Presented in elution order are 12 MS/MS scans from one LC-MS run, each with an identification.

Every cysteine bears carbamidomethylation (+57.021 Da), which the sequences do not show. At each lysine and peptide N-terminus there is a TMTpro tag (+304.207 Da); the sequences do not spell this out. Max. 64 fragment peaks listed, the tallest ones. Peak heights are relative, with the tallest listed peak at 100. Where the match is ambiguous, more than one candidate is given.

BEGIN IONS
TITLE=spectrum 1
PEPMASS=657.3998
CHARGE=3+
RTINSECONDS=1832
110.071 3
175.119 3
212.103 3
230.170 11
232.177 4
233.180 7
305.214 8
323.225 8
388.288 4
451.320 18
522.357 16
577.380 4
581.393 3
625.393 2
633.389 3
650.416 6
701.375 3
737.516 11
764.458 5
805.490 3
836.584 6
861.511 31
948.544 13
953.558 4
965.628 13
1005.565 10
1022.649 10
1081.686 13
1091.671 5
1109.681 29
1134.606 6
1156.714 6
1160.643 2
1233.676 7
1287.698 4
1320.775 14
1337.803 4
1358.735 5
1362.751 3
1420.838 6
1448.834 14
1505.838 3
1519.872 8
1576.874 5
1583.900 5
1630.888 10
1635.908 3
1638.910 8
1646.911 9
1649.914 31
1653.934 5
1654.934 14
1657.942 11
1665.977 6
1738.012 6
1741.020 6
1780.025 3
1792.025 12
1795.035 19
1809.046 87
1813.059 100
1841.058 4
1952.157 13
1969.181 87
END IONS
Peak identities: [(861.51, "y5"), (1109.68, "b5"), (451.32, "y1"), (522.36, "y2"), (1448.83, "b8"), (1320.78, "b7"), (1081.69, "a5"), (965.63, "b3"), (948.54, "y6"), (737.52, "b1"), (1022.65, "b4"), (1005.57, "y7"), (1519.87, "b9"), (305.21, "cleaved tag"), (1233.68, "y9"), (1134.61, "y8"), (650.42, "y3"), (1420.84, "a8"), (836.58, "b2"), (1091.67, "b5-H2O"), (764.46, "y4"), (633.39, "y3-NH3")]
Possible identities:
  KVEGSPNQAK (99%)
Intensity explained: 32%; Cleavages seen: 9 of 9; Neutral mass: 1969.178 Da

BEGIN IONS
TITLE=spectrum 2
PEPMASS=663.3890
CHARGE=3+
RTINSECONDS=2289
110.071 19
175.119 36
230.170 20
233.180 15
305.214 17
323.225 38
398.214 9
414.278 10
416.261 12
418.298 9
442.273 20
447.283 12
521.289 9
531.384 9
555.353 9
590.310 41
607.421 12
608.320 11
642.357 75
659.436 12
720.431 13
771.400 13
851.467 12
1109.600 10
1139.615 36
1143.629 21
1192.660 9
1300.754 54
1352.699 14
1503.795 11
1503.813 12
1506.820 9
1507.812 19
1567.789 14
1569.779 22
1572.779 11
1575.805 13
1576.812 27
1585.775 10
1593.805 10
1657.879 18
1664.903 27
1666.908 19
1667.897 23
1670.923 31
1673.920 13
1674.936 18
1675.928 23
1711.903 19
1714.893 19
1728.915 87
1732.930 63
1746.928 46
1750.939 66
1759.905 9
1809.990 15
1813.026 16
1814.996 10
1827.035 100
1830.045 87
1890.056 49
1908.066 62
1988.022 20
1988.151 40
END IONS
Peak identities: [(1988.15, "prec"), (175.12, "y1"), (110.07, "imm(H)"), (305.21, "cleaved tag"), (659.44, "b3"), (607.42, "y2"), (418.30, "b1"), (531.38, "b2"), (1192.66, "y8")]
Possible identities:
  LLQHGINADDKR (90%)
Intensity explained: 10%; Cleavages seen: 6 of 11; Neutral mass: 1987.145 Da

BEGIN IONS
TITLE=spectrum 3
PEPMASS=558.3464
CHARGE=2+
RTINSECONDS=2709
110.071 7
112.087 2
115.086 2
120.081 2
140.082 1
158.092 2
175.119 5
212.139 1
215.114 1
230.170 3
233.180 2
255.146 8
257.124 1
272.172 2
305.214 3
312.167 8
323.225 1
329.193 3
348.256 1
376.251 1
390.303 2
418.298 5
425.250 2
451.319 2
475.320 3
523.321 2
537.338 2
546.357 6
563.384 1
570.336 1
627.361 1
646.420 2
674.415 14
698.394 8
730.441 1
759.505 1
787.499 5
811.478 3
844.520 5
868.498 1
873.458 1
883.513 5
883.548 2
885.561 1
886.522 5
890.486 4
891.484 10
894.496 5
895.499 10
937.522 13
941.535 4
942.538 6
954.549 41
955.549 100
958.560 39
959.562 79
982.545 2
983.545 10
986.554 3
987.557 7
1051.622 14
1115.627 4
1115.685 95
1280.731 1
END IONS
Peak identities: [(1115.69, "prec"), (674.42, "b4"), (312.17, "y3-NH3"), (698.39, "y7"), (255.15, "y2-NH3"), (546.36, "b3"), (175.12, "y1"), (787.50, "b5"), (418.30, "b1"), (844.52, "b6"), (305.21, "cleaved tag"), (329.19, "y3"), (475.32, "b2"), (390.30, "a1"), (425.25, "y4-NH3"), (158.09, "y1-NH3"), (112.09, "imm(R-NH3)"), (272.17, "y2"), (646.42, "a4"), (759.51, "a5"), (570.34, "y5")]
Possible identities:
  LGAQLGPR (90%)
Intensity explained: 31%; Cleavages seen: 7 of 7; Neutral mass: 1114.678 Da

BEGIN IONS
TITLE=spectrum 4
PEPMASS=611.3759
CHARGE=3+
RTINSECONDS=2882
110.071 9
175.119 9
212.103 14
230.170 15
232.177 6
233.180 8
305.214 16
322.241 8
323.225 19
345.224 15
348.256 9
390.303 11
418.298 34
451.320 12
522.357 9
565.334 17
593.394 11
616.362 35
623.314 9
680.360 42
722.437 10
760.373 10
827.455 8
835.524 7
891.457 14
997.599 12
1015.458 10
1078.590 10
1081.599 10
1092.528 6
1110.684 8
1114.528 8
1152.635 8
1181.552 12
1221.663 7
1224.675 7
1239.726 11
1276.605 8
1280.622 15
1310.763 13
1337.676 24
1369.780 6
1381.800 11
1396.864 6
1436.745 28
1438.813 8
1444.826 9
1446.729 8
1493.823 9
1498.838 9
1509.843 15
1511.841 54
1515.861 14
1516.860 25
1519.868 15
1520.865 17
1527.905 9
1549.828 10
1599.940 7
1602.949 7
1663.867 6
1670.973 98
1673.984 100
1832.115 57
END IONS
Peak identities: [(1832.12, "prec"), (305.21, "cleaved tag"), (1310.76, "b6"), (997.60, "b3"), (451.32, "y1"), (593.39, "y3"), (1239.73, "b5"), (1381.80, "b7"), (722.44, "y4"), (522.36, "y2"), (1110.68, "b4"), (835.52, "y5"), (1396.86, "y7")]
Possible identities:
  MKELEAAK (90%)
Intensity explained: 17%; Cleavages seen: 6 of 7; Neutral mass: 1831.106 Da

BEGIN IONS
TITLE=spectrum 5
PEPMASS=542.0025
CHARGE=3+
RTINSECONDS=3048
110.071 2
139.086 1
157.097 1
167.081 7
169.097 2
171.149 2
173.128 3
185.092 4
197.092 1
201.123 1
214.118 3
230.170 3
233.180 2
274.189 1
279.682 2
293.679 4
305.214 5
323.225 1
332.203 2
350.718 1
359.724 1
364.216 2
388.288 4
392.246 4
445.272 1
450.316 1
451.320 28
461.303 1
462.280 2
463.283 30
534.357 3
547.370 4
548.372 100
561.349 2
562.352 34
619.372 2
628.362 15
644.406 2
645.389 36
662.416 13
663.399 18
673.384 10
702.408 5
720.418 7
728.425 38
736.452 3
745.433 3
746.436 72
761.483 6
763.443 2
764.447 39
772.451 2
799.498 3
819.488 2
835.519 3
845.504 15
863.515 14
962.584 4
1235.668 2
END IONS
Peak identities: [(548.37, "y2"), (746.44, "b5-H2O"), (764.45, "b5"), (645.39, "b4-H2O"), (562.35, "b3"), (463.28, "b2"), (451.32, "y1"), (663.40, "b4"), (845.50, "b6-H2O"), (863.52, "b6"), (662.42, "y3"), (761.48, "y4"), (305.21, "cleaved tag"), (392.25, "b1"), (962.58, "b7"), (534.36, "a3"), (736.45, "a5"), (214.12, "internal-VN"), (173.13, "internal-VT-CO"), (835.52, "a6"), (644.41, "y3-H2O"), (201.12, "internal-VT"), (445.27, "b2-H2O")]
Possible identities:
  SAVTTVVNPK (99%)
Intensity explained: 75%; Cleavages seen: 9 of 9; Neutral mass: 1622.986 Da

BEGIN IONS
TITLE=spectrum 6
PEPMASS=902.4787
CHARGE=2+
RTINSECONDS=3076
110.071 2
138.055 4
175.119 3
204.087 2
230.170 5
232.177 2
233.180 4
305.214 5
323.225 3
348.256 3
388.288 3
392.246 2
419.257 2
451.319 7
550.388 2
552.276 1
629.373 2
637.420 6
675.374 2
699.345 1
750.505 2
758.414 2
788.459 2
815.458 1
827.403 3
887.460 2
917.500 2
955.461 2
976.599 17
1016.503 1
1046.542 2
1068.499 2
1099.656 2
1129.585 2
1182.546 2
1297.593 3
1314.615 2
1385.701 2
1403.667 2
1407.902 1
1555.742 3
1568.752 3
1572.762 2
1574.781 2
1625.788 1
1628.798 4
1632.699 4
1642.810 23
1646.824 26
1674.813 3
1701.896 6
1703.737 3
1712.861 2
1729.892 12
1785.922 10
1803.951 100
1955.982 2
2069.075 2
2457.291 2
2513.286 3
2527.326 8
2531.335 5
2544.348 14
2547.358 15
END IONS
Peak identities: [(1803.95, "prec"), (305.21, "cleaved tag"), (175.12, "y1"), (629.37, "y5"), (419.26, "b1"), (1129.59, "y9"), (1046.54, "b6"), (887.46, "y7"), (1385.70, "y11"), (788.46, "b4"), (758.41, "y6"), (675.37, "b3"), (917.50, "b5"), (1403.67, "b9"), (1016.50, "y8")]
Possible identities:
  NQQLEEENNLLR (90%)
Intensity explained: 35%; Cleavages seen: 8 of 11; Neutral mass: 1802.943 Da

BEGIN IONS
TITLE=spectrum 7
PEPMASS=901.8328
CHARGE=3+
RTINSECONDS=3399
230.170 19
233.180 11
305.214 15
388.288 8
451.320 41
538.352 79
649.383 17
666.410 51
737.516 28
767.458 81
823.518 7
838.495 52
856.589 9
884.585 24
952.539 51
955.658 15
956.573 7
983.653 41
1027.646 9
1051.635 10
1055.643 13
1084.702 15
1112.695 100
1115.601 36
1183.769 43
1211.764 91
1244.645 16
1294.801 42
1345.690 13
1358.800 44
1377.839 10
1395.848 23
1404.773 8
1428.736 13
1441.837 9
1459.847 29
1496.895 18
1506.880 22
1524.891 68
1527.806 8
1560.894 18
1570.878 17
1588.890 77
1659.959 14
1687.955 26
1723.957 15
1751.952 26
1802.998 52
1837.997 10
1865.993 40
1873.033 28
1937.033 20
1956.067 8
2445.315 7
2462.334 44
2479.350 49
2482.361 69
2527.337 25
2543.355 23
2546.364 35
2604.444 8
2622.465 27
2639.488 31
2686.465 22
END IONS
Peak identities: [(1112.70, "b4"), (1211.76, "b5"), (767.46, "y4"), (538.35, "y2"), (1588.89, "b8"), (1524.89, "b8-CH4SO"), (838.50, "y5"), (666.41, "y3"), (952.54, "y6"), (1358.80, "b6"), (1183.77, "a5"), (1294.80, "b6-CH4SO"), (983.65, "b3"), (451.32, "y1"), (1865.99, "b10"), (1115.60, "y7"), (1459.85, "b7"), (737.52, "b1"), (1873.03, "b11-CH4SO"), (1751.95, "b9"), (1687.96, "b9-CH4SO"), (884.59, "b2"), (1395.85, "b7-CH4SO"), (1937.03, "b11"), (1560.89, "a8"), (1570.88, "b8-H2O"), (649.38, "y3-NH3"), (1244.65, "y8"), (1084.70, "a4"), (1723.96, "a9"), (955.66, "a3"), (305.21, "cleaved tag"), (1428.74, "y10-CH4SO"), (1345.69, "y9"), (1838.00, "a10"), (856.59, "a2"), (1441.84, "b7-H2O"), (1527.81, "y11-CH4SO")]
Possible identities:
  KFVEVM(ox)TEYNATQSK (99%)
Intensity explained: 71%; Cleavages seen: 14 of 14; Neutral mass: 2702.477 Da

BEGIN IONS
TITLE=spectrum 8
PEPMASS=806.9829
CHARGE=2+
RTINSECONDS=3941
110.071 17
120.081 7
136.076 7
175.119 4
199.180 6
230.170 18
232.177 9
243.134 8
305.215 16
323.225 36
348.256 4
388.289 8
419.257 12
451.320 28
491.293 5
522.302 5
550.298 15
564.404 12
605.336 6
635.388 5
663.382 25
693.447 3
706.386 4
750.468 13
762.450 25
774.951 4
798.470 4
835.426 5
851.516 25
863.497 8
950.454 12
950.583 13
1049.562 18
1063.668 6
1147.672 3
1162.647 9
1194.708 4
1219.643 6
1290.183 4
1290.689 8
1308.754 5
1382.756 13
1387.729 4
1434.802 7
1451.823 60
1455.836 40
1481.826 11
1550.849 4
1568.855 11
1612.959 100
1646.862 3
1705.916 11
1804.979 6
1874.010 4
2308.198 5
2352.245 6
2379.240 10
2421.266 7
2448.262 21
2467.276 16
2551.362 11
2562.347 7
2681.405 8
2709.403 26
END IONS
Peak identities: [(1612.96, "prec"), (451.32, "y1"), (851.52, "y5"), (663.38, "b3"), (762.45, "b4"), (1049.56, "b7"), (305.22, "cleaved tag"), (550.30, "b2"), (950.58, "y6"), (750.47, "y4"), (564.40, "y2"), (419.26, "b1"), (1162.65, "b8"), (863.50, "b5"), (1063.67, "y7"), (635.39, "a3"), (522.30, "a2"), (798.47, "prec-NH3++"), (1194.71, "y8"), (693.45, "y3")]
Possible identities:
  NMLVTGEIK (99%)
Intensity explained: 42%; Cleavages seen: 8 of 8; Neutral mass: 1611.951 Da

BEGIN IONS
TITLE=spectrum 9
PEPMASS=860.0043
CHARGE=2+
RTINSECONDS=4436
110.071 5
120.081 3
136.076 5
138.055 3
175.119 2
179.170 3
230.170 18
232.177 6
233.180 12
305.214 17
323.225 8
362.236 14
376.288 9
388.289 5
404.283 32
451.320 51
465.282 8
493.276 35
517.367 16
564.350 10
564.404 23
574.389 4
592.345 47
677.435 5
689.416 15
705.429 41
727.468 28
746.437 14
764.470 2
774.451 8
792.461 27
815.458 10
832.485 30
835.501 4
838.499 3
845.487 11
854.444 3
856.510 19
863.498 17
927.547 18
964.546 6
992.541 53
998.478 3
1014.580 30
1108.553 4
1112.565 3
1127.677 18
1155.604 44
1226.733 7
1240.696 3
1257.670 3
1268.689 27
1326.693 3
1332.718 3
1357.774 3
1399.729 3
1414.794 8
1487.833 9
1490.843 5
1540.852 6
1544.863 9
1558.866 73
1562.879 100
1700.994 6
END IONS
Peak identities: [(992.54, "b7"), (451.32, "y1"), (592.35, "b3"), (1155.60, "b8"), (705.43, "b4"), (493.28, "b2"), (1014.58, "y6"), (727.47, "y3"), (1268.69, "b9"), (792.46, "b5"), (564.40, "y2"), (856.51, "y4"), (927.55, "y5"), (305.21, "cleaved tag"), (863.50, "b6"), (362.24, "b1"), (845.49, "b6-H2O"), (564.35, "a3"), (774.45, "b5-H2O"), (465.28, "a2"), (1226.73, "y8"), (964.55, "a7"), (136.08, "imm(Y)"), (677.44, "a4"), (835.50, "a6"), (1357.77, "y9"), (1240.70, "a9"), (838.50, "y4-H2O"), (764.47, "a5")]
Possible identities:
  GMVLSAEYIK (99%)
Intensity explained: 55%; Cleavages seen: 9 of 9; Neutral mass: 1717.994 Da

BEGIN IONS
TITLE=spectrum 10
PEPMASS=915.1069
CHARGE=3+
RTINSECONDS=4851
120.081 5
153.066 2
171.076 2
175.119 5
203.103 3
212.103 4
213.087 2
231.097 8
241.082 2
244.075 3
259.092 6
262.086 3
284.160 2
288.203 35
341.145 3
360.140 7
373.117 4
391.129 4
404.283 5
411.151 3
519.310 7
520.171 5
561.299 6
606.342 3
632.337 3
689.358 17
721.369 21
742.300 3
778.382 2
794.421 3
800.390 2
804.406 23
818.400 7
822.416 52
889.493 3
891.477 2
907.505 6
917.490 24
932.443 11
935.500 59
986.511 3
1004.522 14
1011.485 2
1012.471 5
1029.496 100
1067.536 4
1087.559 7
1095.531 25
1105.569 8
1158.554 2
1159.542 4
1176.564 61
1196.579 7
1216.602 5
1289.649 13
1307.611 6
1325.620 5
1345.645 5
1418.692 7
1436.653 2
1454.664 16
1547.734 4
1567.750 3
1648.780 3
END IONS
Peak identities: [(1029.50, "y10"), (1176.56, "y11"), (935.50, "b6"), (822.42, "b5"), (288.20, "y2"), (1095.53, "b7"), (917.49, "b6-H2O"), (804.41, "b5-H2O"), (721.37, "b4"), (689.36, "y7"), (1454.66, "b10"), (1289.65, "y12"), (932.44, "y9"), (231.10, "internal-TE"), (818.40, "y8"), (1418.69, "y13"), (1196.58, "b8"), (360.14, "internal-TEE"), (519.31, "b2"), (907.51, "a6"), (561.30, "y5"), (259.09, "internal-EE"), (1307.61, "b9-H2O"), (175.12, "y1"), (1012.47, "y10-NH3"), (520.17, "internal-CTEE"), (1325.62, "b9"), (404.28, "b1"), (120.08, "imm(F)"), (1159.54, "y11-NH3"), (212.10, "internal-PN"), (373.12, "internal-CTE-H2O"), (1067.54, "a7"), (391.13, "internal-CTE"), (1547.73, "y14"), (1567.75, "b11"), (632.34, "y6"), (244.08, "internal-CT-H2O"), (341.15, "internal-PNE"), (794.42, "a5"), (262.09, "internal-CT"), (203.10, "internal-TE-CO"), (1648.78, "y15"), (606.34, "b3"), (241.08, "internal-EE-H2O"), (213.09, "internal-TE-H2O"), (1158.55, "y11-H2O"), (1436.65, "b10-H2O"), (1011.49, "y10-H2O"), (800.39, "y8-H2O")]
Possible identities:
  VDSDTLCTEEIFPNEGAGTDLR (99%)
Intensity explained: 91%; Cleavages seen: 19 of 21; Neutral mass: 2742.299 Da

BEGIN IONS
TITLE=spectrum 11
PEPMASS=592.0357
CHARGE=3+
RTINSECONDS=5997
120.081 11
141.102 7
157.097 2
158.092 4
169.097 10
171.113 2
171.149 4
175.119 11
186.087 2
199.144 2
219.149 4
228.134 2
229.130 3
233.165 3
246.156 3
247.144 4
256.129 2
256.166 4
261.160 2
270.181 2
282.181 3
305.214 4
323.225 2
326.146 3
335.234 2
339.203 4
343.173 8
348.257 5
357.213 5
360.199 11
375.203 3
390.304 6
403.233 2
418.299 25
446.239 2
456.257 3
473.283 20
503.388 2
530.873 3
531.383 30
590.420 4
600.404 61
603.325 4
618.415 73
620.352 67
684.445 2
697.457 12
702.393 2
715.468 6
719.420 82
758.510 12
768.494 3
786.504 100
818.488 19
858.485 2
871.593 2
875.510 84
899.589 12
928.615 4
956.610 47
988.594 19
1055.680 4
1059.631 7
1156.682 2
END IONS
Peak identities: [(786.50, "b5"), (875.51, "y8"), (719.42, "y6"), (618.42, "b3"), (620.35, "y5"), (600.40, "b3-H2O"), (956.61, "b7"), (531.38, "b2"), (418.30, "b1"), (473.28, "y4"), (818.49, "y7"), (988.59, "y9"), (899.59, "b6"), (758.51, "a5"), (697.46, "b4-H2O"), (120.08, "imm(F)"), (360.20, "y3"), (175.12, "y1"), (169.10, "internal-PA"), (343.17, "y3-NH3"), (141.10, "internal-PA-CO"), (1059.63, "y10"), (715.47, "b4"), (390.30, "a1"), (1055.68, "b8"), (247.14, "internal-VF"), (219.15, "internal-VF-CO"), (256.17, "internal-GVV"), (928.62, "a7"), (603.33, "y5-NH3"), (158.09, "y1-NH3"), (305.21, "cleaved tag"), (171.15, "internal-VV-CO"), (590.42, "a3"), (339.20, "internal-PALG"), (233.17, "internal-FL-CO"), (456.26, "y4-NH3"), (282.18, "internal-PAL"), (246.16, "y2"), (768.49, "b5-H2O"), (375.20, "internal-FLN"), (229.13, "y2-NH3"), (157.10, "internal-GV"), (871.59, "a6"), (186.09, "internal-NA"), (858.49, "y8-NH3"), (261.16, "internal-FL"), (171.11, "internal-LG"), (1156.68, "y11"), (270.18, "internal-LGV"), (702.39, "y6-NH3"), (228.13, "internal-LN"), (503.39, "a2"), (256.13, "internal-SPA"), (446.24, "internal-FLNA"), (403.23, "internal-GVVF"), (199.14, "internal-VV")]
Possible identities:
  LLSPALGVVFLNAR (99%)
Intensity explained: 98%; Cleavages seen: 13 of 13; Neutral mass: 1773.085 Da

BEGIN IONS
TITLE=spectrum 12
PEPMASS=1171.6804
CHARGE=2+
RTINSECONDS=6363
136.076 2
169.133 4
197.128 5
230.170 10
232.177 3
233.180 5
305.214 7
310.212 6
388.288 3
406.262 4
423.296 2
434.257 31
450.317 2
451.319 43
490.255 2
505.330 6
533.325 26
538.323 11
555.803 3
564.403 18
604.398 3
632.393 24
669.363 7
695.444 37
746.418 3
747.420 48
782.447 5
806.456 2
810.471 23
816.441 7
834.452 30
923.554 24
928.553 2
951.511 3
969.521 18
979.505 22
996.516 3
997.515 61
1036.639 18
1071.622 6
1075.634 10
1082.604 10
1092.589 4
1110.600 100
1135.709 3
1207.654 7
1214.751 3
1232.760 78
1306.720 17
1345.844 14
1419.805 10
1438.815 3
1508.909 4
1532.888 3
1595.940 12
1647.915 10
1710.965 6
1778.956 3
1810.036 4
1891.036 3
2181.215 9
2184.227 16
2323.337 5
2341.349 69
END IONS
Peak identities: [(1110.60, "b7"), (1232.76, "y8"), (997.52, "b6"), (747.42, "b4"), (451.32, "y1"), (695.44, "y3"), (434.26, "b1"), (834.45, "b5"), (533.33, "b2"), (632.39, "b3"), (923.55, "y5"), (810.47, "y4"), (979.51, "b6-H2O"), (969.52, "a6"), (1036.64, "y6"), (564.40, "y2"), (1306.72, "b9"), (1345.84, "y9"), (1595.94, "y11"), (538.32, "internal-PVILD"), (1082.60, "a7"), (1419.81, "b10"), (1647.92, "b12"), (305.21, "cleaved tag"), (816.44, "b5-H2O"), (1207.65, "b8"), (669.36, "internal-PVILDM"), (310.21, "internal-LPV"), (1710.97, "y12"), (505.33, "a2"), (197.13, "internal-PV"), (1092.59, "b7-H2O"), (406.26, "a1"), (1508.91, "y10"), (1810.04, "y13"), (169.13, "internal-PV-CO"), (1532.89, "b11"), (604.40, "a3"), (1214.75, "y8-H2O"), (1778.96, "b13"), (1135.71, "y7"), (423.30, "internal-LPVI"), (136.08, "imm(Y)"), (806.46, "a5")]
Possible identities:
  EVVDSYLPVILDMIK (99%)
Intensity explained: 83%; Cleavages seen: 14 of 14; Neutral mass: 2341.346 Da

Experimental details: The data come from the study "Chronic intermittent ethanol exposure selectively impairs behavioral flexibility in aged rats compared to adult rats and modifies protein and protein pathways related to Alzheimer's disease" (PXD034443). Derived from Rattus norvegicus. The sample: material: hippocampus; time: aged (70 weeks old at start); tmt mix: ethanol gavage and water gavage rats; fraction: 10. Protease for the digest: trypsin. Measurements were performed with Q Exactive HF as the instrument.